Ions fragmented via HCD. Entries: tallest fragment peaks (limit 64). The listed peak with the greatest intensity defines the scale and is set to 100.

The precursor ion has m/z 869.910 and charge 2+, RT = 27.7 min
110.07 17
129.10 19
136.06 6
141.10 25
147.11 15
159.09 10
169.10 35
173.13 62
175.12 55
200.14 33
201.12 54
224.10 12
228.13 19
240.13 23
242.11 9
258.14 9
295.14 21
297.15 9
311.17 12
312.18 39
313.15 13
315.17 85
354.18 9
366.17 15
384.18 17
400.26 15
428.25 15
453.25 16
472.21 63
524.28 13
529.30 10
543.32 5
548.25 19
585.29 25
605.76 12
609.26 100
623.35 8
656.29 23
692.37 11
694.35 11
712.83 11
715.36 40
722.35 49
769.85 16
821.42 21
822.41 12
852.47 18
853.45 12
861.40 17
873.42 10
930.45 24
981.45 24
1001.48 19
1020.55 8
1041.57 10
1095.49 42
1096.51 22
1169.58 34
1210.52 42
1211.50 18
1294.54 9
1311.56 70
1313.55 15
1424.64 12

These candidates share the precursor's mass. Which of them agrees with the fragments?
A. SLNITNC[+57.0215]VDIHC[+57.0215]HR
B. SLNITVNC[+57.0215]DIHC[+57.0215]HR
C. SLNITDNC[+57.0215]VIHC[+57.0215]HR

Chosen: C (SLNITDNC[+57.0215]VIHC[+57.0215]HR).

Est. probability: 0.99
Fragment annotation:
imm(H) 110.07
a2 173.13
y1 175.12
LN-CO internal 200.14
b2 201.12
LN internal 228.13
b3-H2O 297.15
y2 312.18
b3 315.17
a4 400.26
b4 428.25
y3 472.21
b5 529.30
y8++ 548.25
y9++ 605.76
y4 609.26
y10++ 656.29
y11++ 712.83
y5 722.35
y12++ 769.85
y6 821.42
prec-NH3++ 861.40
y7 981.45
y8 1095.49
y9 1210.52
y10-NH3 1294.54
y10 1311.56
y11 1424.64